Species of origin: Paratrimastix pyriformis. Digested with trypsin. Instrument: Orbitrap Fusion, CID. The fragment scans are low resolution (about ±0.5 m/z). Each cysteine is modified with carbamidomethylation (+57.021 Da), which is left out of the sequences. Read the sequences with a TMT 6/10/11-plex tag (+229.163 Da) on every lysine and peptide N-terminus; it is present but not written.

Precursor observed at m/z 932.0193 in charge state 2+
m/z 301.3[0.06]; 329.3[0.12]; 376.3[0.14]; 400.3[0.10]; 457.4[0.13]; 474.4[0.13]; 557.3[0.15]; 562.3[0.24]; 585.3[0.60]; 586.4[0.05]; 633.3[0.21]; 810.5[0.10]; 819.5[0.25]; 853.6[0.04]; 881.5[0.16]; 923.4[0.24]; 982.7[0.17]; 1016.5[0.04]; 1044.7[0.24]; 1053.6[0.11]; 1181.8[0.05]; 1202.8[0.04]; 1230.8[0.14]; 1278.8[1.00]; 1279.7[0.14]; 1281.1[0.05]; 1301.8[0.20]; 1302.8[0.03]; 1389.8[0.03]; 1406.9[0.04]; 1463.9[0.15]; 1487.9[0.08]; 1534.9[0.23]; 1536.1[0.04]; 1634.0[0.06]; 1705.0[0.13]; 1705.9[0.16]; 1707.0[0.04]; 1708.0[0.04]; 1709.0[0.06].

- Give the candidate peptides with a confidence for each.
  #1 VAGQPQAYWAWK, probability 0.99

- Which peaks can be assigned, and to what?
  a1+ = 301.3; b1+ = 329.3; y1+ = 376.3; b2+ = 400.3; b3+ = 457.4; a4+ = 557.3; y2+ = 562.3; b4+ = 585.3; b4+ 13C = 586.4; y3+ = 633.3; b6+ = 810.5; y4+ = 819.5; a7+ = 853.6; b7+ = 881.5; prec-H2O++ = 923.4; y5+ = 982.7; a8+ = 1016.5; b8+ = 1044.7; y6+ = 1053.6; y7+ = 1181.8; a9+ = 1202.8; b9+ = 1230.8; y8+ = 1278.8; y8+ 13C = 1279.7; b10+ = 1301.8; b10+ 13C = 1302.8; y9-NH3+ = 1389.8; y9+ = 1406.9; y10+ = 1463.9; b11+ = 1487.9; y11+ = 1534.9; y11+ 13C = 1536.1